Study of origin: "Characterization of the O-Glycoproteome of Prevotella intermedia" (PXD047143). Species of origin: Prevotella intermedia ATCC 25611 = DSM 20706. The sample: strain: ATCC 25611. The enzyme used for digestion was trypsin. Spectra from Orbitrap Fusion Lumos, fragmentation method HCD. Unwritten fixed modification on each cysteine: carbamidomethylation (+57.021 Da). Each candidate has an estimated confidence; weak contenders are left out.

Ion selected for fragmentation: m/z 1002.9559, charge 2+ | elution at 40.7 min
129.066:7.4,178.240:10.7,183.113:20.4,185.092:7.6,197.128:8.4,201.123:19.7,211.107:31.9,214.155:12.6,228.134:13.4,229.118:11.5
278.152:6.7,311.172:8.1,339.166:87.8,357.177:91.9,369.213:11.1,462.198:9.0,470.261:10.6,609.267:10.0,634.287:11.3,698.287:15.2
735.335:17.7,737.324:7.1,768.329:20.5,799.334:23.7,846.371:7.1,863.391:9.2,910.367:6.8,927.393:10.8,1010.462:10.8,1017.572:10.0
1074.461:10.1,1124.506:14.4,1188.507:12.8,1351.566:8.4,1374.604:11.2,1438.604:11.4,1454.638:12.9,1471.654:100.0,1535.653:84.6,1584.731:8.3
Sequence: EVQLPSYNFQTGM[+15.9949]SEMK [0.90]; EVQLPSYNFQTGMSEM[+15.9949]K [0.05]
Positional isomers that this scan does not fully resolve.
PTMs: oxidation on M13
Precursor neutral mass: 2003.897 Da
Explained peaks under the best match:
129.066:7.4 = n/a,178.240:10.7 = n/a,183.113:20.4 = n/a,185.092:7.6 = int(PS),197.128:8.4 = n/a,201.123:19.7 = a2,211.107:31.9 = b2-H2O,214.155:12.6 = n/a,228.134:13.4 = int(VQ),229.118:11.5 = b2
278.152:6.7 = y2,311.172:8.1 = n/a,339.166:87.8 = b3-H2O,357.177:91.9 = b3,369.213:11.1 = n/a,462.198:9.0 = int(PSYN),470.261:10.6 = b4,609.267:10.0 = int(PSYNF),634.287:11.3 = y6-CH4SO,698.287:15.2 = y6
735.335:17.7 = y7-CH4SO,737.324:7.1 = int(PSYNFQ),768.329:20.5 = y13++,799.334:23.7 = y7,846.371:7.1 = n/a,863.391:9.2 = y8-CH4SO,910.367:6.8 = y8-NH3,927.393:10.8 = y8,1010.462:10.8 = y9-CH4SO,1017.572:10.0 = n/a
1074.461:10.1 = y9,1124.506:14.4 = y10-CH4SO,1188.507:12.8 = y10,1351.566:8.4 = y11,1374.604:11.2 = y12-CH4SO,1438.604:11.4 = y12,1454.638:12.9 = n/a,1471.654:100.0 = y13-CH4SO,1535.653:84.6 = y13,1584.731:8.3 = y14-CH4SO